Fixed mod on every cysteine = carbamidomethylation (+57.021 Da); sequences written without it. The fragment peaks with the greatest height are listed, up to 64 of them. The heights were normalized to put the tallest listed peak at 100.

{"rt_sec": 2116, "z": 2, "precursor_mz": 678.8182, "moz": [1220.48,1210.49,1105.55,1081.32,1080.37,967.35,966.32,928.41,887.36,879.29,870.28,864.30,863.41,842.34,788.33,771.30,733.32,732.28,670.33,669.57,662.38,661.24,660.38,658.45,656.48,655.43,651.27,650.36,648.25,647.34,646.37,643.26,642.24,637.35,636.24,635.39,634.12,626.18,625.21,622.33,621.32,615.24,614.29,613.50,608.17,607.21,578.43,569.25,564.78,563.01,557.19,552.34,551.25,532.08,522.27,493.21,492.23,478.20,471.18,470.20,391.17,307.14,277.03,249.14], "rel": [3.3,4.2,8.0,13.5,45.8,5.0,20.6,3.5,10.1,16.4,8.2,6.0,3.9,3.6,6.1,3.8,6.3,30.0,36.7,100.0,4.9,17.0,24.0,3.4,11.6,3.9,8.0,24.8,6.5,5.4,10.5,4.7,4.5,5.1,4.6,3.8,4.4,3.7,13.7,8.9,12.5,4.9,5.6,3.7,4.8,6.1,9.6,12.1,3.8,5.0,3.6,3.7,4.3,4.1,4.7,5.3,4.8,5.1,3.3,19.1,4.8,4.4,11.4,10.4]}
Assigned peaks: p-H2O^2+ = 669.57, y8 = 1080.37, y5 = 732.28, y7 = 966.32, y3 = 470.20, y6 = 879.29, b5 = 625.21, y8 iso1 = 1081.32, y4 = 569.25, b2 = 277.03, a2 = 249.14, b7 = 887.36, b7-NH3 = 870.28, y5 iso1 = 733.32, b6 = 788.33, b5-H2O = 607.21, b4 = 478.20, y7 iso1 = 967.35, b3 = 391.17, y2 = 307.14, y4-H2O = 551.25, b9 = 1210.49, b6-NH3 = 771.30, b5 iso1 = 626.18, y3 iso1 = 471.18
Best hit: IYNSFYVYCK
Reliability: 0.99
Competing matches: none
Formula: C65H89N13O17S
Monoisotopic mass: 1355.6220 Da
Error: -0.1 ppm
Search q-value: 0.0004
Residues the ladder does not order: I1-Y2

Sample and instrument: Experimental condition: run type: standard; material: synthetic tryptic peptide pool. MS instrument: Orbitrap Fusion ETD | fragmentation: CID. Low-resolution MS/MS; allow 0.5 m/z on fragment masses. Source: synthetic peptides.